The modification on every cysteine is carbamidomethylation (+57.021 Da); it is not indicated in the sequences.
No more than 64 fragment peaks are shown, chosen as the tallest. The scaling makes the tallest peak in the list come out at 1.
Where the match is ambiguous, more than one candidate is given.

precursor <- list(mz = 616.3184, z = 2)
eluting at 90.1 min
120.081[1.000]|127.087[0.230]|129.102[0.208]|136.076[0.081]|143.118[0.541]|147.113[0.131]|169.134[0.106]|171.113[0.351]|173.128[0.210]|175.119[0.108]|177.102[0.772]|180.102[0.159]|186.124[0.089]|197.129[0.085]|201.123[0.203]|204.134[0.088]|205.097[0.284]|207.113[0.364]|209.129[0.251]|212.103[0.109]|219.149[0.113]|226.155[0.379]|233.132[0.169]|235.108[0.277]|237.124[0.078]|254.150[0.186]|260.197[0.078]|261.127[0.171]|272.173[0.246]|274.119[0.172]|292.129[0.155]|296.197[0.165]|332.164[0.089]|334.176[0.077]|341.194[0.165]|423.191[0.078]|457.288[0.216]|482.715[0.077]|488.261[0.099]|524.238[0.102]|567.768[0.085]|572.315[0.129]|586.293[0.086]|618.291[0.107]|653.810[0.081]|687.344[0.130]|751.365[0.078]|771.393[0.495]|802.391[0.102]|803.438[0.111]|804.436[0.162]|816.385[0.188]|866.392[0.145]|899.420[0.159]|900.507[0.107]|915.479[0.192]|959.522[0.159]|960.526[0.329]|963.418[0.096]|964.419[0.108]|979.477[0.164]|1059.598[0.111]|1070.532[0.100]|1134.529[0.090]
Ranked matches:
1. LSLM[Oxidation]PWFHGK (99%)
PTMs: oxidation on M4
Intensity explained: 24%
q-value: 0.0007
Identified fragments:
ion	m/z
F immonium	120.081
y1-H2O	129.102
y1	147.113
a2	173.128
y2-H2O	186.124
b2	201.123
y2	204.134
b3-H2O	296.197
y3	341.194
y4	488.261
y6	771.393

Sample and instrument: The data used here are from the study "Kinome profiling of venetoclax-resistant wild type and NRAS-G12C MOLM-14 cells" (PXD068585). Taxonomy: Homo sapiens. Recorded for this sample: strain: MOLM-14; material: cells; genotype: NRAS G12C; extract: multiplexed kinase inhibitor bead enrichment. Enzyme: trypsin. The fragmentation method was HCD, and the measurements were made on Q Exactive HF.